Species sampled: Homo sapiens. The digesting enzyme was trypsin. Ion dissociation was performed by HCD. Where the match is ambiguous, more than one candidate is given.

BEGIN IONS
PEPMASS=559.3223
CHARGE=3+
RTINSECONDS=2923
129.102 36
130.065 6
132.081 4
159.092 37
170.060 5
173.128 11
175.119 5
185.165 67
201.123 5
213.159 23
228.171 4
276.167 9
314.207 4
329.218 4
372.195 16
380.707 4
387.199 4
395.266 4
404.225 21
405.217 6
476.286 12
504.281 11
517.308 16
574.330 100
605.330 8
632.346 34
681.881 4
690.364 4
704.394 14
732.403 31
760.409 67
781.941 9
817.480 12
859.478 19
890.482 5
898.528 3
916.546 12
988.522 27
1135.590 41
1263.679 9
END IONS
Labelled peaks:
175.119  y1 +R
276.167  y2 +T
404.225  y3 +Q
517.308  y4 +L
574.330  y5 +G
760.409  y6 +W
380.707  y6(2+)
859.478  y7 +V
988.522  y8 +E
1135.590  y9 +F
1263.679  y10 +K
632.346  y10(2+)
681.881  y11(2+) +V
732.403  y12(2+) +T
781.941  y13(2+) +V
213.159  b2 +LV
314.207  b3 +T
817.480  b7
916.546  b8 +V
387.199  y3-NH3
372.195  y6-NH3(2+)
395.266  b4-H2O
185.165  a2
173.128  internal-VT-CO
201.123  internal-VT
228.171  internal-VK
329.218  internal-TVK
476.286  internal-TVKF
504.281  internal-VKFE
159.092  imm W
Proposed peptide: LVTVKFEVWGLQTR
Conf.: confident
Not ruled out: n/a
Mods: none; Elemental formula: C79H126N20O20; Calculated mass: 1674.9457 Da; Explained intensity: 87%; Protein match: Cytoplasmic phosphatidylinositol transfer protein 1 (PITPNC1, Q9UKF7); Organism: Homo sapiens; Measured neutral mass: 1674.945 Da